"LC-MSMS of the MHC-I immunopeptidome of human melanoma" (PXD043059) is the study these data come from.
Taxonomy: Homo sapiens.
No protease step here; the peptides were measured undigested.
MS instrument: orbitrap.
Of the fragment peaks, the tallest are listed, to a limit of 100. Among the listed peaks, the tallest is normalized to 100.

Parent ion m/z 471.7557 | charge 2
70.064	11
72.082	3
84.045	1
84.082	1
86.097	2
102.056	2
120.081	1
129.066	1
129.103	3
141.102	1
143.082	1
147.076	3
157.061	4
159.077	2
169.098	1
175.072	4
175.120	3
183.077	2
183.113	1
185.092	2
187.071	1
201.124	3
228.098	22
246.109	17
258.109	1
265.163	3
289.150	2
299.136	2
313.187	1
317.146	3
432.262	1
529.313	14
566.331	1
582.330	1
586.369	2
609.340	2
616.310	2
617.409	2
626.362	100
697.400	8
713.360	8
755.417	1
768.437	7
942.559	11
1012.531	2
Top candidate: SSAAPPTVGR
Probability correct: 99%
Formula: C39H67N13O14; Bonds covered: 6 of 9; Protein: Plexin-B1 (PLXNB1, O43157); Observed mass: 941.497 Da; Order not shown by the fragments: T7-G9
Assignments: [(70.064, "imm(P)"), (72.082, "imm(V)"), (141.102, "AP-CO internal"), (143.082, "AA internal"), (147.076, "a2"), (157.061, "b2-H2O"), (159.077, "SA internal"), (169.098, "AP internal"), (175.072, "b2"), (175.120, "y1"), (183.113, "TV-H2O internal"), (201.124, "TV internal"), (228.098, "b3-H2O"), (246.109, "b3"), (265.163, "y5(2+)"), (289.150, "a4"), (299.136, "b4-H2O"), (317.146, "b4"), (432.262, "y4"), (529.313, "y5"), (609.340, "y6-NH3"), (626.362, "y6"), (697.400, "y7"), (768.437, "y8")]